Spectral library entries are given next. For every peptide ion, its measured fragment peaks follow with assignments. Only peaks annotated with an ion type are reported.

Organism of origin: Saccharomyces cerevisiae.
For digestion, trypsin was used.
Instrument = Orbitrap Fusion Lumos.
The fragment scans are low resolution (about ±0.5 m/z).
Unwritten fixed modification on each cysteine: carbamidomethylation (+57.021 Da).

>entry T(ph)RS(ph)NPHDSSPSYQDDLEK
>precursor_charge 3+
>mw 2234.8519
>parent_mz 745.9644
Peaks
129.1 (22.8) = y1-H2O, 136.0 (25.0) = immonium Y, 147.2 (29.0) = y1,
276.2 (23.0) = y2, 389.3 (24.5) = y3, 407.2 (18.4) = b3-H3PO4,
427.3 (14.7) = b6²⁺, 435.9 (100.0) = b7-H3PO4²⁺, 455.8 (22.9) = y7²⁺,
479.4 (39.9) = b8-H3PO4²⁺, 521.3 (23.0) = b4-H3PO4, 547.8 (32.1) = y9²⁺,
591.3 (18.5) = y10²⁺, 618.3 (14.6) = b5-H3PO4, 619.3 (23.4) = b4 or y5,
713.6 (63.0) = prec-H3PO4³⁺, 755.3 (15.9) = b6-H3PO4, 866.5 (12.8) = y15²⁺,
875.8 (34.0) = b15-H3PO4²⁺, 910.5 (28.7) = y7, 911.4 (12.1) = y7 13C,
997.5 (34.7) = y8, 998.5 (20.9) = y8 13C, 1094.6 (84.8) = y9,
1095.6 (54.1) = y9 13C, 1181.6 (23.0) = y10, 1182.7 (12.7) = y10 13C,
1268.6 (18.3) = y11, 1269.7 (11.3) = y11 13C, 1383.7 (18.4) = y12,
1384.7 (11.3) = y12 13C
END
Reliability: high, 99%